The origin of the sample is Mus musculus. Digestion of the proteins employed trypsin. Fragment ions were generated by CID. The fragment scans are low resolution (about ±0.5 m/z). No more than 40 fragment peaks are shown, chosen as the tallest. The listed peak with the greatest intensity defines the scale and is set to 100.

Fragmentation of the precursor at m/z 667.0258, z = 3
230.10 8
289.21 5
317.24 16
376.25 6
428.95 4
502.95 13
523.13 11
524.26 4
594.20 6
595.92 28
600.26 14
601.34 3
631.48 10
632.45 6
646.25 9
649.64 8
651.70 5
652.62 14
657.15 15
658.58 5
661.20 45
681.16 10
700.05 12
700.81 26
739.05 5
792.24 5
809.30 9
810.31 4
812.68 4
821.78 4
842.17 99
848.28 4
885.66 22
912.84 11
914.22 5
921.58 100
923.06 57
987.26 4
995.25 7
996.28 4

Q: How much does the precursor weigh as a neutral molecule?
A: Evaluating 3 × (m/z − 1.00728) gives 1998.056 Da.

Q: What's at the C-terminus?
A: Lysine, symbol K.

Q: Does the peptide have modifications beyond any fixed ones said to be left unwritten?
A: Yes. To be listed: a TMT 6/10/11-plex tag on the N-terminus and a TMT 6/10/11-plex tag on K14.

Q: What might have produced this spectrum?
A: (tmt)-SPGETFRGEQSAFK(tmt) 99%

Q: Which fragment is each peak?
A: y1 = 376.25 | y2 = 523.13 | y3 = 594.20 | y4 = 681.16 | y5 = 809.30 | y7 = 995.25 | y9^2 = 649.64 | y10^2 = 700.81 | y13^2 = 842.17 | b1 = 317.24 | b4 = 600.26 | b6 = 848.28 | b7^2 = 502.95 | b9^2 = 595.92 | b12^2 = 739.05 | y5-NH3 = 792.24 | b7-NH3 = 987.26 | p-H2O^3 = 661.20 | y2 iso1 = 524.26 | b4 iso1 = 601.34 | y5 iso1 = 810.31 | y7 iso1 = 996.28

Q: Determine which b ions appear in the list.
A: b1, b4, b6, b7, b9 and b12.

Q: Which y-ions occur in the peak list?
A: y1, y2, y3, y4, y5, y7, y9, y10 and y13.

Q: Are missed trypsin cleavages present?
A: 1 altogether: after R7.

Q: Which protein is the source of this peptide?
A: Trafficking protein particle complex subunit 14 (Trappc14, Q3UTZ3), residues 197 to 210.